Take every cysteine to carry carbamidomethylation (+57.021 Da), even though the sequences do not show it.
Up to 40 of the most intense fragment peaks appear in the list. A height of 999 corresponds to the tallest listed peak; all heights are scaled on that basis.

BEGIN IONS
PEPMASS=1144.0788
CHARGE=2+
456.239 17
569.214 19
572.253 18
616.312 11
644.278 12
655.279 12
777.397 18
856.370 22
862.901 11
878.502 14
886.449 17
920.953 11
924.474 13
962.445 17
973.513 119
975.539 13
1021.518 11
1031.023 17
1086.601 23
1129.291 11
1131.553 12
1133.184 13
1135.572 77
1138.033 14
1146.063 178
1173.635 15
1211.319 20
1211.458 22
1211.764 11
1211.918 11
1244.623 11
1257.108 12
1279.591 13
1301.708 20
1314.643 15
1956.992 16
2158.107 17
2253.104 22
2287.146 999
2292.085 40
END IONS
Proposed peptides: {"QLDVSSNELQSLPVELCSLR": "very likely, 90%"}
PTMs: only the fixed ones | Elemental formula: C96H163N27O35S | Monoisotopic mass: 2286.1526 Da | Precursor mass error: -4.2 ppm | Bond coverage: 6 of 19 | Neutral mass: 2286.143 Da | Order not fixed by the main ion series: Q1-V4, S5-L9, P13-V14, E15-R20
Peaks accounted for: {"456.239": "b_4", "777.397": "y_6", "856.370": "b_8-NH3", "973.513": "y_8", "1086.601": "y_9", "1135.572": "precursor-NH3^2+", "1173.635": "y_10", "1301.708": "y_11", "1314.643": "b_12"}

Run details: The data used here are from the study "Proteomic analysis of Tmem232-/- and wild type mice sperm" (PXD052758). Derived from Mus musculus. Conditions of this sample: material: sperm from caudal epididymis; time: 8 weeks old; multiplexed genotypes: Tmem232 knockout and wild type. Digestion was done with trypsin. For these measurements the instrument was timsTOF Pro. The software merged each recognised isotope cluster into one peak at charge 1.